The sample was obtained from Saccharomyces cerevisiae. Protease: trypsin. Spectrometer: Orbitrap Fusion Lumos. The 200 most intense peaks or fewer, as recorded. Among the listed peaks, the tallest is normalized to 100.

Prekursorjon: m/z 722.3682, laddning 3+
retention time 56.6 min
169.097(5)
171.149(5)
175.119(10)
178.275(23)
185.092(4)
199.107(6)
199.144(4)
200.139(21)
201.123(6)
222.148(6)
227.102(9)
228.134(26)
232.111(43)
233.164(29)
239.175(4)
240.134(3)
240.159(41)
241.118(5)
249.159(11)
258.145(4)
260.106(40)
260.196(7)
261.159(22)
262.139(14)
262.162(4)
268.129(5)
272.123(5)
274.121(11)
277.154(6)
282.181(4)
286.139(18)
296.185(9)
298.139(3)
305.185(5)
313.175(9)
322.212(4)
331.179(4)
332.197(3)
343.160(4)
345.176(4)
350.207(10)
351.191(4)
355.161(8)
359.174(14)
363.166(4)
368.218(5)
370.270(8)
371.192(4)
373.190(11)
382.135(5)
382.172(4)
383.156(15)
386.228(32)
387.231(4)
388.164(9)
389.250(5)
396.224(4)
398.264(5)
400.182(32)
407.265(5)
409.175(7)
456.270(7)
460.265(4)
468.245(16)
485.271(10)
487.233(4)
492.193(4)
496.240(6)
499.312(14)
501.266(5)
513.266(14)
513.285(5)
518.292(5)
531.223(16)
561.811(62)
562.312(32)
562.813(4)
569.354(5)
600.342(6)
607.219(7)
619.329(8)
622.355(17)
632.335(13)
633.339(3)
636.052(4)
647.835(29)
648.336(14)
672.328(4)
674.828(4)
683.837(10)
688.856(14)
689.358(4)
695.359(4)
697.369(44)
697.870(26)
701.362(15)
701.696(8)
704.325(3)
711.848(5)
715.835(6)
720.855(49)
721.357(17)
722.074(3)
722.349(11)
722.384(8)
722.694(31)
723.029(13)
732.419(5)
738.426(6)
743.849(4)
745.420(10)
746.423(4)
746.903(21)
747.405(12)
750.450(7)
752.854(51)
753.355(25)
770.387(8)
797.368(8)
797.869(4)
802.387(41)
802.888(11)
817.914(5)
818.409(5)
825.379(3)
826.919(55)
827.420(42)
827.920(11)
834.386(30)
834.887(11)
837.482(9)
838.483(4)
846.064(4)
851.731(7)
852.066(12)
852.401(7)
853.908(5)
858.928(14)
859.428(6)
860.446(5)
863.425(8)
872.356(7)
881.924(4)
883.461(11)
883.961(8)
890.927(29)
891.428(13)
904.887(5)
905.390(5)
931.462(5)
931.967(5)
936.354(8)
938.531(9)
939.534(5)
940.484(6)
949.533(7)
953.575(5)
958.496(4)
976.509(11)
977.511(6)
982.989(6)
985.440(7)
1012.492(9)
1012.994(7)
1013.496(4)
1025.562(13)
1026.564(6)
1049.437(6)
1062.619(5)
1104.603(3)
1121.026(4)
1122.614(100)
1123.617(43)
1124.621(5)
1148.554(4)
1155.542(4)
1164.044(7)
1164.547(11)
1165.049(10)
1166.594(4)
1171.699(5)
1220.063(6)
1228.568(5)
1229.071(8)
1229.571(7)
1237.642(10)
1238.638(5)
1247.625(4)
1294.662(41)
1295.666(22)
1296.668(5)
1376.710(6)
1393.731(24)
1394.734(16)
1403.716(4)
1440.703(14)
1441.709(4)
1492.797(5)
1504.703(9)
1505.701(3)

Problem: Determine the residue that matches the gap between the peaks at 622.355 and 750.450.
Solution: The gap equals 128.095 and corresponds to lysine (K), which has a residue mass of 128.095.

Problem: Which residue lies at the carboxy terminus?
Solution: Residue: lysine (K).

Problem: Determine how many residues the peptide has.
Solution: Residue count: 20.

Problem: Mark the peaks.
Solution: y2 +LK at 260.196, y3 +F at 407.265, y5 +SQ at 622.355, y6 +K at 750.450, y7 +S at 837.482, y8 +T at 938.531, y9 +S at 1025.562, y9^2 at 513.285, y10 +P at 1122.614, y10^2 at 561.811, y11 +D at 1237.642, y11^2 at 619.329, y12 +G at 1294.662, y12^2 at 647.835, y13 +V at 1393.731, y13^2 at 697.369, y14 +V at 1492.797, y14^2 at 746.903, y15^2 +C[+57.0215] at 826.919, y16^2 +I at 883.461, y17^2 +N at 940.484, b3 +GDI at 286.139, b4 +N at 400.182, b5 +I at 513.266, y4-NH3 at 518.292, y10-H2O at 1104.603, y13-NH3 at 1376.710, y13-NH3^2 at 688.856, y15-H2O^2 at 817.914, b3-H2O at 268.129, b4-H2O at 382.172, b4-NH3 at 383.156, b5-NH3 at 496.240, a3 at 258.145, a5 at 485.271, int(VGD) at 272.123, int(DIN) at 343.160, int(C[+57.0215]VV) at 359.174, int(SQF) at 363.166, int(VVGD) at 371.192, int(IC[+57.0215]V) at 373.190, int(NIC[+57.0215]) at 388.164, int(NIC[+57.0215]V) at 487.233, int(PSTSK) at 501.266, y10^2 13C at 562.312, y10^2 13C2 at 562.813, y12^2 13C at 648.336, y13-NH3^2 13C at 689.358, y13^2 13C at 697.870, y14^2 13C at 747.405, y15-H2O^2 13C at 818.409, y15^2 13C at 827.420, y15^2 13C2 at 827.920, y7 13C at 838.483, y16^2 13C at 883.961, y8 13C at 939.534, y9 13C at 1026.564, y10 13C at 1123.617, y10 13C2 at 1124.621, y11 13C at 1238.638, y12 13C at 1295.666, y12 13C2 at 1296.668, y13 13C at 1394.734

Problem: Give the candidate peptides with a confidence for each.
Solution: GDINIC[+57.0215]VVGDPSTSKSQFLK 99%

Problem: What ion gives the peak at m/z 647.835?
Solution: The annotation at m/z 647.835 is y12^2, which stands for the last 12 residues (GDPSTSKSQFLK), charge 2+.

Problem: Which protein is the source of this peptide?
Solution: DNA replication licensing factor MCM6 (MCM6, P53091), residues 567 to 586.